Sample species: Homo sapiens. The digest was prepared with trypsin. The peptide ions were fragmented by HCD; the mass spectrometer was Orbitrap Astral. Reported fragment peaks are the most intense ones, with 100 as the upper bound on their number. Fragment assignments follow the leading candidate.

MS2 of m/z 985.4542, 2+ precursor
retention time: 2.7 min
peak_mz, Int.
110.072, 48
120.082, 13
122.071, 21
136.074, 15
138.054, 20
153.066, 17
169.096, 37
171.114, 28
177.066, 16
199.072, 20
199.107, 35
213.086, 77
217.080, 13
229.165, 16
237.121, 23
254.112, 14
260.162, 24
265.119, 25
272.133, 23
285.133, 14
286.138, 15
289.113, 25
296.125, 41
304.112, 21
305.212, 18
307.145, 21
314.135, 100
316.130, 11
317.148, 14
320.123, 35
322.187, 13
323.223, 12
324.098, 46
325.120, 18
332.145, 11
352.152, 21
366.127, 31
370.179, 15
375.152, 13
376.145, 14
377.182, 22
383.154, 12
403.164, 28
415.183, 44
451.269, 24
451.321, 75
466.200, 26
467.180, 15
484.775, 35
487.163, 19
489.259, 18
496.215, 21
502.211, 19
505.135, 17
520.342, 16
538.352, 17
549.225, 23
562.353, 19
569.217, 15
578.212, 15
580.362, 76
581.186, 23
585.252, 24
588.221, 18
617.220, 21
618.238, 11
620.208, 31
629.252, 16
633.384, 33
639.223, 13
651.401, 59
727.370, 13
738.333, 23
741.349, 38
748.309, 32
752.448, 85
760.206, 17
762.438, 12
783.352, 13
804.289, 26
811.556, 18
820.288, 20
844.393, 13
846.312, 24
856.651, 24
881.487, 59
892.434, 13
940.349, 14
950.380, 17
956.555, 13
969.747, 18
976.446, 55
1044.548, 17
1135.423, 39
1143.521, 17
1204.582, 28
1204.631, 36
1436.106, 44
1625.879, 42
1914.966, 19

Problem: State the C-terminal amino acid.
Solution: K, lysine.

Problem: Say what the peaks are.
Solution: 451.32 y1 +K[TMTpro]; 580.36 y2 +E; 651.40 y3 +A; 752.45 y4 +T; 881.49 y5 +E; 1044.55 y6 +Y; 1204.58 y7 +C[Carbamidomethyl]; 199.11 b2 +TP; 314.14 b3 +D; 415.18 b4 +T; 502.21 b5 +S; 562.35 y2-H2O; 633.38 y3-H2O; 296.13 b3-H2O; 585.25 b6-H2O; 748.31 b7-H2O; 171.11 a2; 286.14 a3; 976.45 precursor-H2O(2+); 304.11 internal-DTS; 352.15 internal-STY; 487.16 internal-YC[Carbamidomethyl]Y; 136.07 imm. Y; 305.21 cleaved tag

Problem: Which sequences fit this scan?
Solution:
#1 TPDTSTYC[Carbamidomethyl]YETAEK[TMTpro]: 99%

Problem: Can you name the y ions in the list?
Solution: y1, y2, y3, y4, y5, y6 and y7.